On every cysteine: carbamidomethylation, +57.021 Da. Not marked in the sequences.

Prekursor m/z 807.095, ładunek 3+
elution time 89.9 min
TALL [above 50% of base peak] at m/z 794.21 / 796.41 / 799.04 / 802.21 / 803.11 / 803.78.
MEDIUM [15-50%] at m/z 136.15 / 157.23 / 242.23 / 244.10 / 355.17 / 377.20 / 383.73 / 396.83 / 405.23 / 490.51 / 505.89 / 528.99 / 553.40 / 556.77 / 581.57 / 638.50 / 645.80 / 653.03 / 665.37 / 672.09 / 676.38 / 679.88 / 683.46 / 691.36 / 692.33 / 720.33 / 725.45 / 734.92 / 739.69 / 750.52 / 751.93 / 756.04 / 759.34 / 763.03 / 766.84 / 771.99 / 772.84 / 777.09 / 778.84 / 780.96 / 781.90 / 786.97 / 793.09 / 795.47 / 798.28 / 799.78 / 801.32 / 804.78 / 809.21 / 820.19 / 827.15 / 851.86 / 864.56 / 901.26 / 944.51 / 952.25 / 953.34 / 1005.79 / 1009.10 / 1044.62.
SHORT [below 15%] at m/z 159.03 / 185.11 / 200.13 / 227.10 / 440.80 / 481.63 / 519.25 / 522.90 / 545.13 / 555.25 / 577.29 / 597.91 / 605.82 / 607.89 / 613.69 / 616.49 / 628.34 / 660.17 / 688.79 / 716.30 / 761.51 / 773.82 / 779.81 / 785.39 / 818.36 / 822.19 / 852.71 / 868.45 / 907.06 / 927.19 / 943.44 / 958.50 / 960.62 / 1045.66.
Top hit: LAGYLTVEDGAATLTAFTAHAVAR
Estimated probability: 0.90
Lower-ranked matches: none
Calculated mass: 2418.2543 Da
Share of listed intensity explained: 15%
Bonds covered: 11 of 23
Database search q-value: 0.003
Neutral mass: 2418.263 Da
Residues the ladder does not order: L1-A2, L5-T6, V7-E8, D9-A11, T13-L14, A16-F17, T18-A19, H20-R24
Peak labels:
944.51,b9-H2O+
801.32,p-H2O+++
786.97,y16++
1044.62,y10+
242.23,b3+
581.57,b12++
725.45,y7+
901.26,y18++
405.23,b4+
553.40,y5+
665.37,y13++
136.15,Y immonium
943.44,y9+
1045.66,y10+ isotope
185.11,b2+

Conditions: The sample originates from Methylorubrum extorquens PA1. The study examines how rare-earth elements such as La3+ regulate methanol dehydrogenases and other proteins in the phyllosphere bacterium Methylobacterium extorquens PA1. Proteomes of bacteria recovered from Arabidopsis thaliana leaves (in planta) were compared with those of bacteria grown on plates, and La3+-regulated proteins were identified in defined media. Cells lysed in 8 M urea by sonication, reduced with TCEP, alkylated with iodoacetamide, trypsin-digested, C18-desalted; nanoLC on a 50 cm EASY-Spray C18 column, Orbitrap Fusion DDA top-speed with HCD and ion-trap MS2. Proteolysis: trypsin. Instrument used: Orbitrap Fusion. Fragmentation used: HCD. Low-resolution MS/MS; allow 0.5 m/z on fragment masses.